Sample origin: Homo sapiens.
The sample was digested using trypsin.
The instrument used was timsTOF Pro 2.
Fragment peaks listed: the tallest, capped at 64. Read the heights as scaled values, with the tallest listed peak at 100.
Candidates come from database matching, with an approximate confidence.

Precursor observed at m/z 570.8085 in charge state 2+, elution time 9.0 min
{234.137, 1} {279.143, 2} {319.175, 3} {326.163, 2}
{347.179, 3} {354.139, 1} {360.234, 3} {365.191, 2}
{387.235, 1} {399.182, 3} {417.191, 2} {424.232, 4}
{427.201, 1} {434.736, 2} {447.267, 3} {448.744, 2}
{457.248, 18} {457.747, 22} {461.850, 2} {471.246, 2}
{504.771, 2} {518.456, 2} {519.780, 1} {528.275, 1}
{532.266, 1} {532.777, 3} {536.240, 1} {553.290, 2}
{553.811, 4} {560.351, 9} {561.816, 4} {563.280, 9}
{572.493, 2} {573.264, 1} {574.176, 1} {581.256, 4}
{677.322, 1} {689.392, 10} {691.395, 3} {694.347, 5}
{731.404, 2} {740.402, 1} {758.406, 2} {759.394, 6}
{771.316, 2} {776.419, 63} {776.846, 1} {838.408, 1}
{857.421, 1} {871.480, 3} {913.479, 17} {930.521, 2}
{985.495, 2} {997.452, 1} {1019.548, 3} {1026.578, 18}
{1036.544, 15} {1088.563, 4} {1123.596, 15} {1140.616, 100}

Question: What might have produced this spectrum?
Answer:
* NLHSEISGKR - near certain, 99%

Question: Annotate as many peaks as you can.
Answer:
b3-H2O	347.18
int HSE	354.14
y3	360.23
b3	365.19
y4	447.27
y8²⁺	457.25
y5	560.35
b6-NH3	677.32
y6	689.39
b6	694.35
y7-H2O	758.41
y7-NH3	759.39
y7	776.42
b8	838.41
y8	913.48
y9	1026.58
precursor	1140.62